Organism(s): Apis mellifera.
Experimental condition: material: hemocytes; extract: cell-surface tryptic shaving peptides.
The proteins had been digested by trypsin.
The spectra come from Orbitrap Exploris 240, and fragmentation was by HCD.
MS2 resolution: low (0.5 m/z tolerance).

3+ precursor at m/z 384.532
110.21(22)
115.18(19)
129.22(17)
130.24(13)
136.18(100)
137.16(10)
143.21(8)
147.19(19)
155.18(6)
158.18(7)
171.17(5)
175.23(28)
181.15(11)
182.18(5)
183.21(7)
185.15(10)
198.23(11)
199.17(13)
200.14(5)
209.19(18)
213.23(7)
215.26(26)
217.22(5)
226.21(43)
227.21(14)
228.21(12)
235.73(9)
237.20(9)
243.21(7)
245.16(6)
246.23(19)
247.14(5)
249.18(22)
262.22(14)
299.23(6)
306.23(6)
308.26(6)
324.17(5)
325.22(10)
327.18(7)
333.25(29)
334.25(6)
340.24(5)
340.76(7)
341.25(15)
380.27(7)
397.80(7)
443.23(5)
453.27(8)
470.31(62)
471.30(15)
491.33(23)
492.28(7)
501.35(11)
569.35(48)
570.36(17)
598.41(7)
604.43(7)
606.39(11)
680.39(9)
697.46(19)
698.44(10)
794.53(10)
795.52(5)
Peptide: LEDPQVHASR
Certainty: 99%
Modified residues: none; Explained intensity: 38%; Cleavages seen: 8 of 9; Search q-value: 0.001; Observed mass: 1150.574 Da; Order taken from the database: L1-E2
Interpreted peaks: 470.31 [y4] | 569.35 [y5] | 333.25 [y3] | 175.23 [y1] | 215.26 [a2] | 110.21 [H immonium] | 697.46 [y6] | 570.36 [y5 13C] | 471.30 [y4 13C] | 262.22 [y2] | 794.53 [y7] | 698.44 [y6 13C] | 235.73 [y4++] | 680.39 [y6-NH3] | 453.27 [y4-NH3] | 397.80 [y7++] | 243.21 [b2] | 245.16 [y2-NH3] | 795.52 [y7 13C]